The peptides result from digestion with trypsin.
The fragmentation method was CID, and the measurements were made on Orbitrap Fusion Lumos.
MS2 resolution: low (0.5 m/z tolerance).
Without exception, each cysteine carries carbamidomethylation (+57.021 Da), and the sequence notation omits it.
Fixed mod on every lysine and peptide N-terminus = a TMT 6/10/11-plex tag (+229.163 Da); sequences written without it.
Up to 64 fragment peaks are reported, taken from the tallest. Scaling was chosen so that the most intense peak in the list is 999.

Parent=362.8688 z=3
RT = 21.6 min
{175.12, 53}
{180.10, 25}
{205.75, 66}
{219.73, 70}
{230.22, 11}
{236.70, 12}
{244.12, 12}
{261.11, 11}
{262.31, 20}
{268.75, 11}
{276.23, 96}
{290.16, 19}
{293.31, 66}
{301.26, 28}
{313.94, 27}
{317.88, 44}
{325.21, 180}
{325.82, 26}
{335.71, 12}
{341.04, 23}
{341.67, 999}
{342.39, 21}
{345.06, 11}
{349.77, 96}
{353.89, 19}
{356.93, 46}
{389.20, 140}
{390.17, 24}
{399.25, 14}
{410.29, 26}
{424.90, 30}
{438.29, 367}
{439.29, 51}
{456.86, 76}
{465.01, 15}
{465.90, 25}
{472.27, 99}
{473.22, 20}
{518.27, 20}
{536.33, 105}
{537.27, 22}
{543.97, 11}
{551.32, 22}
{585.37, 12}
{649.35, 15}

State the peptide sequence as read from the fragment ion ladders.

The neutral mass of the precursor (m/z 362.8688, 3+) is 1085.585 Da.

y-ion series, C-terminus onward, starting at 19.018 (water plus a proton):
y1 175.12: +156.10 = R
y3 389.20: +214.08 = tentatively D + V, or L/I + T, order unknown
y4 536.33: +147.13 = a mass that would fit F, or M(+15.99)
y5 649.35: +113.02 = L/I
Subtracting the last y ion from MH+: 437.24 = tentatively A + H, after taking off the terminal +229.16, order unknown

b ladder from the N-terminus, baseline proton = 1.007:
b1 301.26: +300.25 = A with the terminal +229.16
b2 438.29: +137.03 = H
b3 551.32: +113.03 = L/I

That gives AHL[147.13][214.08]R; these steps do not settle the rest. Read L as L or I.

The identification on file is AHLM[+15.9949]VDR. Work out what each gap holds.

The gap of 147.13 is M[+15.9949], calculated 147.035.
The gap of 214.08 is VD, calculated 214.095.
Peptide mass: 1085.585 Da (calculated).

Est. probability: 99%
Fragment matches:
438.29 b2
325.21 y5^2
389.20 y3
536.33 y4
276.23 b3^2
349.77 b4^2
456.86 b6^2
219.73 b2^2
175.12 y1
439.29 b2 13C
301.26 b1
410.29 a2
390.17 y3 13C
537.27 y4 13C
551.32 b3
518.27 y4-H2O
649.35 y5